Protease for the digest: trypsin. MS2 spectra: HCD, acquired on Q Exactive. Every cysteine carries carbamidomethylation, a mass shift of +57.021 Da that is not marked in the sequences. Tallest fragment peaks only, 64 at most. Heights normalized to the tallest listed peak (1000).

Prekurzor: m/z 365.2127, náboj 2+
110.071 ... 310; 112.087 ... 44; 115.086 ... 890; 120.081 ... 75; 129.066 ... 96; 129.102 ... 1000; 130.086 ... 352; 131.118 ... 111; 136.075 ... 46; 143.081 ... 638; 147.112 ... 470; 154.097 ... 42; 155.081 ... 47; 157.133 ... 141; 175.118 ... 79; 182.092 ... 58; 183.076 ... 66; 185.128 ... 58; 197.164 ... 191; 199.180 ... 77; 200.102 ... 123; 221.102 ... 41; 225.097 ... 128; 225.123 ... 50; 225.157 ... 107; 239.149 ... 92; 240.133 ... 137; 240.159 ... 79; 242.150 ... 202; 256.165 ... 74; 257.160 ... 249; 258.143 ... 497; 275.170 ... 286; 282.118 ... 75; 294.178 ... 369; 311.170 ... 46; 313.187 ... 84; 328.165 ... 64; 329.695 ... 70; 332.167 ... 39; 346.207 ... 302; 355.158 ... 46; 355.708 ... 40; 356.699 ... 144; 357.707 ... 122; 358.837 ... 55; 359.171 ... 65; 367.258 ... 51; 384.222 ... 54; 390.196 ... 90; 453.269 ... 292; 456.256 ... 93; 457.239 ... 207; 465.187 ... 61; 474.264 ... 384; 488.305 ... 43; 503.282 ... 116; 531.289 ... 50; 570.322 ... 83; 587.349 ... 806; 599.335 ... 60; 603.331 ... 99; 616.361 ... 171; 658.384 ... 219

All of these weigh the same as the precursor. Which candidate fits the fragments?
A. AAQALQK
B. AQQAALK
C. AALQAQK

Option C: AALQAQK. b and y ions matched: 7 for A, 5 for B and 11 for C.

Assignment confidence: 0.99
Fragment annotation: 147.112 -> y1; 275.170 -> y2; 346.207 -> y3; 474.264 -> y4; 587.349 -> y5; 294.178 -> y5++; 658.384 -> y6; 329.695 -> y6++; 143.081 -> b2; 256.165 -> b3; 384.222 -> b4; 129.102 -> y1-H2O; 130.086 -> y1-NH3; 257.160 -> y2-H2O; 258.143 -> y2-NH3; 456.256 -> y4-H2O; 457.239 -> y4-NH3; 570.322 -> y5-NH3; 115.086 -> a2; 356.699 -> prec-NH3++; 157.133 -> int. AL-CO; 185.128 -> int. AL; 200.102 -> int. QA; 242.150 -> int. LQ; 313.187 -> int. ALQ